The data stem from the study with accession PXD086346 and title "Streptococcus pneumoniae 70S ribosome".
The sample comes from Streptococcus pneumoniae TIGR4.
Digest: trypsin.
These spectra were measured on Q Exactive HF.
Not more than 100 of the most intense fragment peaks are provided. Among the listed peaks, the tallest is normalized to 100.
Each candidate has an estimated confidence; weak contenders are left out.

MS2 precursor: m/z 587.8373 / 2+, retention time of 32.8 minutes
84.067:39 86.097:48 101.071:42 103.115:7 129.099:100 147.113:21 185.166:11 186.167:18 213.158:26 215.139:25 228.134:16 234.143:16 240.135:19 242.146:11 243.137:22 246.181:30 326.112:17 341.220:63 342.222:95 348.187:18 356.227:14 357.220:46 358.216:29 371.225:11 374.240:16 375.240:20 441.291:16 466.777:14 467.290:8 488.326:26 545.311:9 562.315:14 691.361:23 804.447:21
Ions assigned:
immonium L/I 86.097
y1 147.113
a2 215.139
y2 234.143
b2 243.137
y3 348.187
b3 371.225
y8^2 466.777
b4-17 467.290
y5 562.315
y6 691.361
y7 804.447
Match: IEKLETINSK (prob. 99%)
Mods: none | Formula: C51H91N13O18 | Explained intensity: 26% | Cleavages seen: 7 of 9 | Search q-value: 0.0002 | Protein match: Conserved domain protein (SP_1363, A0A0H2UQG8) | Measured neutral mass: 1173.660 Da | Stretches of unproven order: I1-E2, T6-I7